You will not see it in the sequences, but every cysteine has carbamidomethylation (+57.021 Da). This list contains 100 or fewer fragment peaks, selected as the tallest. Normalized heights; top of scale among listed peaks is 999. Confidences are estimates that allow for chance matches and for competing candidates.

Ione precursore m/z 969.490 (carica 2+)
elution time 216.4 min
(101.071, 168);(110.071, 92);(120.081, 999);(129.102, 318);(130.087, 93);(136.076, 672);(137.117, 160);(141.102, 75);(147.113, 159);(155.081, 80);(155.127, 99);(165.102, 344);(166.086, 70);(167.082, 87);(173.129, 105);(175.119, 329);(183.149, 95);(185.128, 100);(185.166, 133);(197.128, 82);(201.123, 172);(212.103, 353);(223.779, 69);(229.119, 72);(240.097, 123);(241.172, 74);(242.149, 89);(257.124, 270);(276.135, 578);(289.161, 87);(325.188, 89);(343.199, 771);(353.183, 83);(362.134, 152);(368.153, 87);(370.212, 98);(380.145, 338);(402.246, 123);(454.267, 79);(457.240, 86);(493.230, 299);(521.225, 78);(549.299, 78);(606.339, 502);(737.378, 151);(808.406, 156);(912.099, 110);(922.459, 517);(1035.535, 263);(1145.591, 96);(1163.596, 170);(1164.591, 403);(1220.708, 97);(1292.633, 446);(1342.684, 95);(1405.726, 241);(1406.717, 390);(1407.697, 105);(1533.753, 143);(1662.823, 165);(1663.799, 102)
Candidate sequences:
* FQQQLEQLNAMGFLNR at M+1 (prob. 0.75)
* FQQ[Deamidated]QLEQLNAMGFLNR (prob. 0.10)
* FQQQ[Deamidated]LEQLNAMGFLNR (prob. 0.05)
Protein match: Ubiquilin-2 (UBQLN2, Q9UHD9) | Location: 582-597 | Neutral mass: 1936.965 Da (M+1 peak)
Identified fragments under the best match:
  101.071 Q immonium
  120.081 F immonium
  175.119 y1
  276.135 b2
  289.161 y2
  402.246 y3
  606.339 y5
  737.378 y6
  808.406 y7
  922.459 y8
  1035.535 y9
  1163.596 y10
  1164.591 y10 M+1
  1292.633 y11
  1405.726 y12
  1406.717 y12 M+1

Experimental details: Source organism: Homo sapiens. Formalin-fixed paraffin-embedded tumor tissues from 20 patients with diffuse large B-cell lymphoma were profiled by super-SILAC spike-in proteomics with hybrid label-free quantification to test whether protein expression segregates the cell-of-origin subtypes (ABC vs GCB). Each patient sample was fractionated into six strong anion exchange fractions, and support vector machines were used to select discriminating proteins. Experimental condition: material: formalin-fixed paraffin-embedded tumor tissue; clinical group: diffuse large B-cell lymphoma; mixed: patient tumor and super-SILAC cell line standard; extract: tryptic peptides, strong anion exchange fractionation. Cleavage enzyme: trypsin. For these spectra the fragmentation method was HCD.